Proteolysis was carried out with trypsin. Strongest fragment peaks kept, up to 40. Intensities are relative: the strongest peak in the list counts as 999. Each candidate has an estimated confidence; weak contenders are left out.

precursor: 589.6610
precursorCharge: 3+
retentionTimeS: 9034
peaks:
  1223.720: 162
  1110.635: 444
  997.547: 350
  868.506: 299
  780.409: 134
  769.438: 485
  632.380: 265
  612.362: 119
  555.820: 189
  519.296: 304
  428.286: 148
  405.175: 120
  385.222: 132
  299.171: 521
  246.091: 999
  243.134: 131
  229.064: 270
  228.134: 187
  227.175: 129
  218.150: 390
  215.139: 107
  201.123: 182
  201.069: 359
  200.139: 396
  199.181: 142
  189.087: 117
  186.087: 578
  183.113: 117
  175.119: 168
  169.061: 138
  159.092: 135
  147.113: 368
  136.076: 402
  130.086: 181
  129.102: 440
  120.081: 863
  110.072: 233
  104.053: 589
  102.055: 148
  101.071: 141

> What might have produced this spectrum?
{"MNIGQILEVHLGMIAK": "secure, 99%"}

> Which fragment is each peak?
147.113,y1
218.150,y2
519.296,y5
632.380,y6
769.438,y7
385.222,y7^2
868.506,y8
997.547,y9
1110.635,y10
555.820,y10^2
1223.720,y11
612.362,y11^2
246.091,b2
129.102,y1-H2O
130.086,y1-NH3
200.139,y2-H2O
201.123,y2-NH3
229.064,b2-NH3
186.087,int GQ
199.181,int IL-CO
215.139,int LE-CO
227.175,int IL
228.134,int NI
243.134,int LE
299.171,int IGQ
101.071,Q immonium
102.055,E immonium
104.053,M immonium
110.072,H immonium

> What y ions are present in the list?
y1, y2, y5, y6, y7, y8, y9, y10 and y11.

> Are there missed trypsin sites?
There are none.

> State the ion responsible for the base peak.
It is b2 at m/z 246.091: the first 2 residues (MN), charge 1+.